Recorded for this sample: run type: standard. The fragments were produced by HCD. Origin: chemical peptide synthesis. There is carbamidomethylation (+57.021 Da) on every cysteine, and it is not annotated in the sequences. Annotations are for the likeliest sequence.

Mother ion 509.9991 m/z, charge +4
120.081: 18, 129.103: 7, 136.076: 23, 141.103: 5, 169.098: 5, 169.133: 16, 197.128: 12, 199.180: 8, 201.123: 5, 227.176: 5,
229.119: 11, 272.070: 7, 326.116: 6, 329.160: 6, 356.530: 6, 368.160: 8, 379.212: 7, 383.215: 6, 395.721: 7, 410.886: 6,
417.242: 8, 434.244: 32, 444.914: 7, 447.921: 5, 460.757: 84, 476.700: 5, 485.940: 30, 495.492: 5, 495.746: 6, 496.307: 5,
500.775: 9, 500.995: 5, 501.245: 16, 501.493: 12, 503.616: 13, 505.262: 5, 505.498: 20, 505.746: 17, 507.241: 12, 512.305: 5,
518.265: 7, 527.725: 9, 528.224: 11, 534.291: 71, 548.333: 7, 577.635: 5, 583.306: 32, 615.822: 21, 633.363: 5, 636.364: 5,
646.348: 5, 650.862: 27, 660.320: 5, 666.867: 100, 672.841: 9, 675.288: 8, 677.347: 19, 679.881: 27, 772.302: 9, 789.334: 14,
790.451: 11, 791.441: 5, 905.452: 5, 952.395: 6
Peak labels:
m/z 383.22: y3 +HAR
m/z 633.36: y5 +HI
m/z 417.24: y7++ +SL
m/z 460.76: y8++ +S
m/z 534.29: y9++ +F
m/z 356.53: y9+++
m/z 615.82: y10++ +Y
m/z 410.89: y10+++
m/z 672.84: y11++ +N
m/z 583.31: y15+++
m/z 272.07: b2-H2O
m/z 528.22: b5-H2O
m/z 675.29: b6-H2O
m/z 789.33: b7-H2O
m/z 952.40: b8-H2O
m/z 476.70: b8-H2O++
m/z 505.50: precursor-H2O++++
m/z 505.75: precursor-NH3++++
m/z 201.12: internal SL
m/z 120.08: immonium F
m/z 136.08: immonium Y
Suggested sequence: ECGKAFNYFSSLHIHAR
Estimated confidence: 0.99
Other possibilities: -
Elemental formula: C91H133N27O25S | Precursor error: -0.7 ppm | Intensity explained: 43% | Order not shown by the fragments: E1-C2, G3-F6, S11-L12, H13-I14, H15-R17